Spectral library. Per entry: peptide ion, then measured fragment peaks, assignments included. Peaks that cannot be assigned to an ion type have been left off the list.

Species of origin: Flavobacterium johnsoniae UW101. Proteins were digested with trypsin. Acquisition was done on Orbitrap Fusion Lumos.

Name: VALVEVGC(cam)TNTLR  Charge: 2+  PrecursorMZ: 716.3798
143.12 (12) (a2), 171.11 (38) (b2), 175.12 (16) (y1), 185.13 (7) (int. AL)
185.16 (16) (int. LV-CO), 201.12 (8) (int. VE-CO), 213.16 (10) (int. LV), 229.12 (13) (int. VE)
284.20 (51) (b3), 328.19 (6) (int. VEV), 342.20 (8) (int. LVE), 383.26 (6) (b4)
411.20 (8) (y7++), 413.24 (10) (int. ALVE), 512.31 (8) (b5), 604.34 (8) (y5)
764.37 (14) (y6), 821.39 (93) (y7), 920.45 (68) (y8), 1031.49 (11) (y9-H2O)
1049.50 (100) (y9), 1148.56 (37) (y10), 1261.64 (9) (y11)
Confidence: 99%